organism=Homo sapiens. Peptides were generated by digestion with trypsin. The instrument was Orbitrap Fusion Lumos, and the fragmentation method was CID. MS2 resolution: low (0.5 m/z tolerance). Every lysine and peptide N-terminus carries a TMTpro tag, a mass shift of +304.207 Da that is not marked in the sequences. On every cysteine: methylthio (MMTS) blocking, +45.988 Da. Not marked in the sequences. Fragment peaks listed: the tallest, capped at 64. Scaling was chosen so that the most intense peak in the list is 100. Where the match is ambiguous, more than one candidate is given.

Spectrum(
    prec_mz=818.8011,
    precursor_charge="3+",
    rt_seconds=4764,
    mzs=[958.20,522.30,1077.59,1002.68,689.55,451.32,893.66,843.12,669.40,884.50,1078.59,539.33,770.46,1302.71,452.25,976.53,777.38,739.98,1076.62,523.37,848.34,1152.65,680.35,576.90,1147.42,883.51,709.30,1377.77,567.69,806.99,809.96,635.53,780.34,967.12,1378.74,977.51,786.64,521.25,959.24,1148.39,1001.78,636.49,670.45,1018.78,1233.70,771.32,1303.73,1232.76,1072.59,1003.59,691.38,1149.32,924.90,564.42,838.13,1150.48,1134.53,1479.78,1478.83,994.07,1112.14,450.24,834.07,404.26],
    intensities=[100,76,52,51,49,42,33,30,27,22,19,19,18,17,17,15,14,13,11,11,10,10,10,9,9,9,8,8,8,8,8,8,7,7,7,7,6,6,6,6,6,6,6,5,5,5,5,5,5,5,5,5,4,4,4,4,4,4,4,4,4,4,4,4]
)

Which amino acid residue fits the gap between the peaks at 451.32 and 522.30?
It works out to 70.98, which fits alanine (A) (residue mass 71.04).

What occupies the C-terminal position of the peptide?
Residue: lysine (K).

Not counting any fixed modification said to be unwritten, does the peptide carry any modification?
No, none.

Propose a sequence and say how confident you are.
FPSSGPVTPQPTALTFAK
Confidence in the match: very strong, 99%

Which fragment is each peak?
958.20 [b16-H2O++]; 522.30 [y2+]; 1077.59 [b8+]; 1002.68 [b17++]; 689.55 [y10++]; 451.32 [y1+]; 893.66 [b15++]; 843.12 [b14++]; 669.40 [y3+]; 884.50 [b15-H2O++]; 1078.59 [b8+ isotope]; 539.33 [b8++]; 770.46 [y4+]; 1302.71 [b10+]; 976.53 [b7+]; 777.38 [b13-H2O++]; 739.98 [y11++]; 523.37 [y2+ isotope]; 1152.65 [y8+]; 680.35 [y10-H2O++]; 576.90 [y8++]; 883.51 [y5+]; 1377.77 [y10+]; 780.34 [b5+]; 967.12 [b16++]; 1378.74 [y10+ isotope]; 977.51 [b7+ isotope]; 786.64 [b13++]; 521.25 [a2+]; 670.45 [y3+ isotope]; 771.32 [y4+ isotope]; 1303.73 [b10+ isotope]; 691.38 [b11-H2O++]; 838.13 [y13++]; 1479.78 [y11+ isotope]; 1478.83 [y11+]; 834.07 [b14-H2O++]

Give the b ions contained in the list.
b5, b7, b8, b10, b13, b14, b15, b16 and b17.